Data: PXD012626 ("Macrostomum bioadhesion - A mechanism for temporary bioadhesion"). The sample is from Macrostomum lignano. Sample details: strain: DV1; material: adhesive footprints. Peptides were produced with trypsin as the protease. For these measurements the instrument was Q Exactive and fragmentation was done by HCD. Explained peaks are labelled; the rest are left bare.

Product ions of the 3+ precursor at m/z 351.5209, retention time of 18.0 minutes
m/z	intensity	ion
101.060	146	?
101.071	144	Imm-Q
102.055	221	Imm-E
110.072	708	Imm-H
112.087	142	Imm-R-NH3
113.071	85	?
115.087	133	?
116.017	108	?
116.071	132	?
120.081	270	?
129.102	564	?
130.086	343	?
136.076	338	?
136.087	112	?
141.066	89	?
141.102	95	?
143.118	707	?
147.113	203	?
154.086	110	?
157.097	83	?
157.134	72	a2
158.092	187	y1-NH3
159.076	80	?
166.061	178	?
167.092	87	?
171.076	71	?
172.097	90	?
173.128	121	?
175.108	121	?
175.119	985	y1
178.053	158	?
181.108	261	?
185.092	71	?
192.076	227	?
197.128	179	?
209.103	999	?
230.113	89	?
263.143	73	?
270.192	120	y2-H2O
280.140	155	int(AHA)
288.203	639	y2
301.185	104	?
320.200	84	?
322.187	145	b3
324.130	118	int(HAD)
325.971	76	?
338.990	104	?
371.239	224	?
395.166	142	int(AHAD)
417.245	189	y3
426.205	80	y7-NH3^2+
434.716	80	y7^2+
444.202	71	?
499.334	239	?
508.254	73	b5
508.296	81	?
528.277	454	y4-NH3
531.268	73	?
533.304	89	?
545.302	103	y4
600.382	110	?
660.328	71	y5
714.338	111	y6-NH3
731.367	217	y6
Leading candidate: LAHADQEIR
Match confidence: 0.99
Could also be: none in contention
PTMs: none; Monoisotopic mass: 1051.5411 Da; Mass error: -0.2 ppm; Intensity explained: 40%; Cleavages seen: 7 of 8; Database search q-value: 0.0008; Neutral mass: 1051.541 Da